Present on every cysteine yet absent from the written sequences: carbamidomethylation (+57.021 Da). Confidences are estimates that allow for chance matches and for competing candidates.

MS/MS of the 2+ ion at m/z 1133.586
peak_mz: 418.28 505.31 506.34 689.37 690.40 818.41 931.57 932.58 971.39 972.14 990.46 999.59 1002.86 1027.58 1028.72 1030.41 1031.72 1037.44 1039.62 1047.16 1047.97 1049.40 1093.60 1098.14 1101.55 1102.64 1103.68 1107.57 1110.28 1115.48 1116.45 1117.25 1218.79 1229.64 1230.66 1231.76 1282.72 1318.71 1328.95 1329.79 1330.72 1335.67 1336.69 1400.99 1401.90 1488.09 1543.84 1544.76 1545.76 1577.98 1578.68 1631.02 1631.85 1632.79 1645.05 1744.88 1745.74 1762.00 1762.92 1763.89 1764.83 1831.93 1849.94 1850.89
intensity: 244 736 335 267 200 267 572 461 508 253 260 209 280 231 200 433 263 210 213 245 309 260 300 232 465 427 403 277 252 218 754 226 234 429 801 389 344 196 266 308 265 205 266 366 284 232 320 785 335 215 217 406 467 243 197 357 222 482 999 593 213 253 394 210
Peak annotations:
| m/z | ion |
|---|---|
| 418.28 | y_4 |
| 505.31 | y_5 |
| 506.34 | y_5 M+1 |
| 689.37 | y_7 |
| 818.41 | y_8 |
| 931.57 | y_9 |
| 1002.86 | y_21 2+ |
| 1030.41 | y_10 |
| 1037.44 | b_11 |
| 1101.55 | y_11 |
| 1218.79 | b_13-H2O |
| 1229.64 | y_12 |
| 1318.71 | b_14-NH3 |
| 1328.95 | y_13 |
| 1335.67 | b_14 |
| 1543.84 | y_16 |
| 1577.98 | b_16 |
| 1631.02 | y_17 |
| 1762.00 | b_18 |
| 1831.93 | b_19-NH3 |
Hits:
  VYSASQSGSAVQAVLEAISPSSK (prob. 99%)
Mods: none
Chemical formula: C97H160N26O36
Calculated mass: 2265.1489 Da
Share of listed intensity explained: 31%
Bonds covered: 12 of 22
Source protein: alpha-glucosidase (KP509_08G047500, A0A8T2U6J1)
Location: 31-53
Species: Ceratopteris richardii
Stretches of unproven order: V1-Y2, S3-Q6, G8-A10, A17-I18, P20-K23

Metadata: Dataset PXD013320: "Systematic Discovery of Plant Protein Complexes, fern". Species sampled: Ceratopteris richardii. The protease used was trypsin. Spectra from Orbitrap Fusion. Fragment tolerance: 0.5 m/z.